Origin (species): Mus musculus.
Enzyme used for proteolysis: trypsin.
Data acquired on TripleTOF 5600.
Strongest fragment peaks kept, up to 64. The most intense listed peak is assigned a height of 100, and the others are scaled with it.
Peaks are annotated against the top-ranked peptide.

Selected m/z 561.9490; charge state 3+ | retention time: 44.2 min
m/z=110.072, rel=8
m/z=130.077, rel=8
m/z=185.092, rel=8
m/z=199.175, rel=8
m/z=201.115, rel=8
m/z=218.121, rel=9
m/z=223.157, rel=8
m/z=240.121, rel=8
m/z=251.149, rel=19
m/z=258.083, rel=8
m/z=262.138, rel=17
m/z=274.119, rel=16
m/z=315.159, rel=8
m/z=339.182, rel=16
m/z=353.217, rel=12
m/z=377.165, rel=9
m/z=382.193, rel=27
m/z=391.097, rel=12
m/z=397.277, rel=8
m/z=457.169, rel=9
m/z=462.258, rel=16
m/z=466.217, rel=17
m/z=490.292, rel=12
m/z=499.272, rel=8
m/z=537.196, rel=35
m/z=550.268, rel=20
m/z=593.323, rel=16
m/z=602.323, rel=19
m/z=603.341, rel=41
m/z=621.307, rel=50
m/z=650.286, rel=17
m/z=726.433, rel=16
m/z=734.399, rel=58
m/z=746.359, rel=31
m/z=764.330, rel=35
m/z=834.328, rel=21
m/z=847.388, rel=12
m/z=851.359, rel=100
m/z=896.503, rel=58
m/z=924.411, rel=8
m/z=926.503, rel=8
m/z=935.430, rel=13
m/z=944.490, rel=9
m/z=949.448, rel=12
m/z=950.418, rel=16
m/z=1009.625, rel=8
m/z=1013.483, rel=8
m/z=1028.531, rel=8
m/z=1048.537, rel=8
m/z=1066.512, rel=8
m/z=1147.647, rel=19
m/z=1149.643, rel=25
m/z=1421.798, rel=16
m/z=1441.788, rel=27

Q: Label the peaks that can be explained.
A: 262.138: y2 | 377.165: y3 | 537.196: y4 | 650.286: y5 | 764.330: y6 | 851.359: y7 | 950.418: y8 | 251.149: b2 | 382.193: b3 | 240.121: b4²⁺ | 621.307: b6 | 734.399: b7 | 1147.647: b11 | 834.328: y7-NH3 | 223.157: a2 | 593.323: a6 | 274.119: LC[+57.0215] internal | 353.217: PAAL internal | 110.072: immonium H

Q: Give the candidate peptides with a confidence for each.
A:
  IHMPAALVSNLC[+57.0215]DDK (0.99)

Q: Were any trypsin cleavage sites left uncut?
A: The peptide contains none.

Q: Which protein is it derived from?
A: Choline dehydrogenase, mitochondrial (Chdh, Q8BJ64), residues 90 to 104.

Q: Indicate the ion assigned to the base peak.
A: m/z 851.359 = y7; the last 7 residues (SNLCDDK), charge 1+.